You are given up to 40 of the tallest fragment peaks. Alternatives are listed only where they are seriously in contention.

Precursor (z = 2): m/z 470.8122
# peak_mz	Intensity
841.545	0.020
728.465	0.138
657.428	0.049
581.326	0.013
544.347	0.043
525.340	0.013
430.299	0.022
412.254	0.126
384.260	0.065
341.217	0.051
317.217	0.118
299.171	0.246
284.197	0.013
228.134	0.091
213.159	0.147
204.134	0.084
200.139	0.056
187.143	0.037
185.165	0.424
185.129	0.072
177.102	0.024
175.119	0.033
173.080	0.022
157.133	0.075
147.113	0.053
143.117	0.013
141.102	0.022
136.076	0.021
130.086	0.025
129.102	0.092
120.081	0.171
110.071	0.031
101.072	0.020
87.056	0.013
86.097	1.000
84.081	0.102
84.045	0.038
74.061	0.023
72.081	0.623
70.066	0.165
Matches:
- VLAINILGK (firm, 99%)
Modified residues: none; Formula: C44H81N11O11; Precursor error: -2.0 ppm; Cleavages seen: 8 of 8; Stretches of unproven order: none
Interpreted peaks: [(72.081, "V immonium"), (84.081, "K-NH3 immonium"), (86.097, "L/I immonium"), (87.056, "N immonium"), (129.102, "y1-H2O"), (130.086, "y1-NH3"), (147.113, "y1"), (157.133, "internal-LA-CO"), (185.129, "internal-LA"), (185.165, "a2"), (200.139, "internal-IN-CO"), (204.134, "y2"), (213.159, "b2"), (228.134, "internal-IN"), (284.197, "b3"), (299.171, "internal-AIN"), (317.217, "y3"), (341.217, "internal-INI"), (412.254, "internal-LAIN"), (430.299, "y4"), (544.347, "y5"), (657.428, "y6"), (728.465, "y7"), (841.545, "y8")]

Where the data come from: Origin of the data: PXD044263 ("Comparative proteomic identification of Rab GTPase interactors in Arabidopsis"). Species sampled: Arabidopsis thaliana. Experimental condition: strain: Col-0; material: roots; treatment: naphthyl acetic acid; dose: 5 µM; time: 3 days after treatment (17 days growth); medium: 0.3x Murashige and Skoog, 1% sucrose, liquid; extract: anti-GFP co-immunoprecipitation of crosslinked microsomes. Cleavage enzyme: trypsin. The measurements were made on Q Exactive.